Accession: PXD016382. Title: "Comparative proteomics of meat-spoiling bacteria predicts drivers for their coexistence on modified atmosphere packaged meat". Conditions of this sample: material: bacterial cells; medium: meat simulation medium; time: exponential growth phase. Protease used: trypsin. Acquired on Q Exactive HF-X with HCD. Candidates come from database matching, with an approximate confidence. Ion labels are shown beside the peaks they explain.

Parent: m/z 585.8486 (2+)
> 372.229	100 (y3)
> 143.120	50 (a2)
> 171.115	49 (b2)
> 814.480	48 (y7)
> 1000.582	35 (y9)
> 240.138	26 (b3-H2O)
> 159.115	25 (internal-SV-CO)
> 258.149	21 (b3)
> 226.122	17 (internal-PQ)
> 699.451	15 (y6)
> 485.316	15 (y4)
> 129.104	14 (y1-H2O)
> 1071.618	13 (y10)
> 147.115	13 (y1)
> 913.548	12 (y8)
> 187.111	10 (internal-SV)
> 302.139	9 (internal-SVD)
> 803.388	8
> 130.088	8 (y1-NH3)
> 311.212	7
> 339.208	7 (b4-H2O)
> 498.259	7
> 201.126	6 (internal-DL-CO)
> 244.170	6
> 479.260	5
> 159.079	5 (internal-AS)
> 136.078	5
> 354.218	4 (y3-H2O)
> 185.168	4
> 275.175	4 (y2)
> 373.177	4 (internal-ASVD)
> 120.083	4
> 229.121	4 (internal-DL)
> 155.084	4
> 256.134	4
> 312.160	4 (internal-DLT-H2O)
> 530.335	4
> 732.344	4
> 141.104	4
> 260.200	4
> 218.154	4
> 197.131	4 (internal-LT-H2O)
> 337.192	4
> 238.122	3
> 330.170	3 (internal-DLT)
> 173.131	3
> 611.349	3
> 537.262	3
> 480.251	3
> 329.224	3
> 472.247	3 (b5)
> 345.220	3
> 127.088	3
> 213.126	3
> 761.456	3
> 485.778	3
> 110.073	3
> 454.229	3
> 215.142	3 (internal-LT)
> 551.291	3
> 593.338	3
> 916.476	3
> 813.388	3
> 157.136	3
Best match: VASVDLTLPQK
Certainty: 99%
PTMs: none
Chemical formula: C52H91N13O17
Calculated monoisotopic mass: 1169.6656 Da
Precursor error: +14.6 ppm
Share of listed intensity explained: 80%
Bonds covered: 9 of 10
Taxon: Brochothrix thermosphacta
Observed mass: 1169.683 Da
Order not shown by the fragments: L6-T7
Likely interfering peptide: GPTIAAYYGMK (2+), giving b2 155.084, b3 256.134, y6 732.344, y7 803.388, y8 916.476